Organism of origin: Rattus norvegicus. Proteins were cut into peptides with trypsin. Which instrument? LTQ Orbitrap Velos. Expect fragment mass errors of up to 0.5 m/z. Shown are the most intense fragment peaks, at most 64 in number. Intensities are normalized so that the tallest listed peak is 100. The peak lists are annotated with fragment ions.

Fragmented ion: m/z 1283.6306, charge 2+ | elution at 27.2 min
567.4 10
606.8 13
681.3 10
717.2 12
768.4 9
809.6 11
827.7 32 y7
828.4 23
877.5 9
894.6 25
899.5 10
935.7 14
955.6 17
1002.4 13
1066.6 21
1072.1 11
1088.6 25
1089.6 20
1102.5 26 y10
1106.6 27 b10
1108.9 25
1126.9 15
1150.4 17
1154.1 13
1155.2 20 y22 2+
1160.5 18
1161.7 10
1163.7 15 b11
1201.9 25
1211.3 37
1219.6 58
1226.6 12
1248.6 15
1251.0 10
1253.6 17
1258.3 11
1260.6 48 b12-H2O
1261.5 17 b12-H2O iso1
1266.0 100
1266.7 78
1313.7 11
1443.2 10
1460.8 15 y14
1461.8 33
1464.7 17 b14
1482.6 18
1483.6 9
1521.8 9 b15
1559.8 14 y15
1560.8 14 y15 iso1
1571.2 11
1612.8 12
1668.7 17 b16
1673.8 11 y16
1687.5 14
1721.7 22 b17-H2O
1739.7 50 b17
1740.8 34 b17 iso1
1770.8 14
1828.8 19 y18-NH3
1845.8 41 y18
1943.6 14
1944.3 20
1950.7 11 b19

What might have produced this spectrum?
#1 EKYGKDATNVGDEGGFAPNILENK [99%]

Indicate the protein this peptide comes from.
Alpha-enolase (Eno1, P04764), residues 198 to 221; the same sequence is also encoded elsewhere (other genes: 3).

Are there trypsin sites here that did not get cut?
It contains 2, located after K2 and K5.